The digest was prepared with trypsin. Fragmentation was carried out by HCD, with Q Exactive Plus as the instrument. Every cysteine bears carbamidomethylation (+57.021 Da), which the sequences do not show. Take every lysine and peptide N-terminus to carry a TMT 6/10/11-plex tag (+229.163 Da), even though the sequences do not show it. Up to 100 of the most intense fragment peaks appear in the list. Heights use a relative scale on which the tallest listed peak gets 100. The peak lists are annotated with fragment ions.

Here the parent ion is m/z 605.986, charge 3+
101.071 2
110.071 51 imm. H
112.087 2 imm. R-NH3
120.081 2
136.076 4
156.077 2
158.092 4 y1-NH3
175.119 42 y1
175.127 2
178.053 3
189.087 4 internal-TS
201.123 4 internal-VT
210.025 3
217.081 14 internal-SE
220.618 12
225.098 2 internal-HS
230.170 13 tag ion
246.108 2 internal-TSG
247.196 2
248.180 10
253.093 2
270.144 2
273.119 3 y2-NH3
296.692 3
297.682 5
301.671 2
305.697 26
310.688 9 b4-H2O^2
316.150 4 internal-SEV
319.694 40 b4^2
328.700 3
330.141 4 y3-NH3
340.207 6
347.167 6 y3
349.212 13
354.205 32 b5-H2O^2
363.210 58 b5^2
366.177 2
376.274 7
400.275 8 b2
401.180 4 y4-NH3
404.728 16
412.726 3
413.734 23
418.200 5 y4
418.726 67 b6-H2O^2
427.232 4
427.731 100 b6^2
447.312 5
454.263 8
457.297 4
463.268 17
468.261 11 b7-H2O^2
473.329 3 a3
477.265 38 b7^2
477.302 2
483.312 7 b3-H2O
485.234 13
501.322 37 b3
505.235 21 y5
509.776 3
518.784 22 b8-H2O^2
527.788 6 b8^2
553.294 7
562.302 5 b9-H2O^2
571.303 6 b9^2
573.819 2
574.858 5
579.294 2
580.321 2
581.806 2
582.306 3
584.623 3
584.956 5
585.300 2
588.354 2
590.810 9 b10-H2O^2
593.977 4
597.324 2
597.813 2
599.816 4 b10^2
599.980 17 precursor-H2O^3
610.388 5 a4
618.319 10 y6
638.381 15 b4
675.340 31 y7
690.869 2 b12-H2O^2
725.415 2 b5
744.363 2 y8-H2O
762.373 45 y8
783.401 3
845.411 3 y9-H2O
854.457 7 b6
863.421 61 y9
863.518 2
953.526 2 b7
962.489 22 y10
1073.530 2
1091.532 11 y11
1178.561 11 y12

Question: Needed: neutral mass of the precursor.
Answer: The calculation (m/z − 1.00728) × 3 returns 1814.936 Da.

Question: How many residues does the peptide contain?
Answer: Residues: 16.

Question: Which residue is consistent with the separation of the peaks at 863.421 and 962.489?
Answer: Peak-to-peak difference 99.068; matches valine (V), residue mass 99.068.

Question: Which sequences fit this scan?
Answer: GLTHSEVTSGLSAGDR
Confidence: 0.99

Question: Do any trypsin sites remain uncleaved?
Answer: The peptide contains none.